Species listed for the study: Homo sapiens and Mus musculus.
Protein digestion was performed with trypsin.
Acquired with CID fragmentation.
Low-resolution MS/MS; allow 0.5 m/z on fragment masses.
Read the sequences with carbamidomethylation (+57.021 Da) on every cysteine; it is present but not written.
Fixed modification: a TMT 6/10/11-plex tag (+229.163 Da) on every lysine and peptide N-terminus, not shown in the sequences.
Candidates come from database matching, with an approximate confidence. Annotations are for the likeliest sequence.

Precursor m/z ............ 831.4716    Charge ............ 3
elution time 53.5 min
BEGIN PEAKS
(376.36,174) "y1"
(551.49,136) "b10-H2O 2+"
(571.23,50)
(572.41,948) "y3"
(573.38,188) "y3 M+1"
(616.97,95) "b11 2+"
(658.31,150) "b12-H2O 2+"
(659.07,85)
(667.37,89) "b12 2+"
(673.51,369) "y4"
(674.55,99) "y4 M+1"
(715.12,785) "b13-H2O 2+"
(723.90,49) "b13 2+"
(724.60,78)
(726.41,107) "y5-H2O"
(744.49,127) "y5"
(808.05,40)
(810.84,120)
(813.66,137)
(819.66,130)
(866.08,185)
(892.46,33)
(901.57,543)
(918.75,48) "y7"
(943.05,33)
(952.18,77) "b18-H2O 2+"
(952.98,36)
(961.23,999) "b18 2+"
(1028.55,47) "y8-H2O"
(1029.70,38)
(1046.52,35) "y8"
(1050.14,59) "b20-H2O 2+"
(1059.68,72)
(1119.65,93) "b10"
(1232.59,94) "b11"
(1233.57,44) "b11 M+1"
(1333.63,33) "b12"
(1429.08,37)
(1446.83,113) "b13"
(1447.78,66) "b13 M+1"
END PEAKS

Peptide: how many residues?
Residues: 21.

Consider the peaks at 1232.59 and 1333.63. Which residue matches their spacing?
The gap comes to 101.04. The residue that fits is threonine (T), residue mass 101.05.

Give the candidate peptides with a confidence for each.
  ANSTAATSSVLTIQSSATPVK [almost certain, 99%]

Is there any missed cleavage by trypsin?
The peptide contains none.

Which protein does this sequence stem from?
BMP-2-inducible protein kinase (Bmp2k, Q91Z96, Mus musculus), residues 373 to 393.

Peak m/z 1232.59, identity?
m/z 1232.59 corresponds to b11, i.e. the first 11 residues (ANSTAATSSVL), charge 1+.

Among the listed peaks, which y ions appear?
y1, y3, y4, y5, y7 and y8.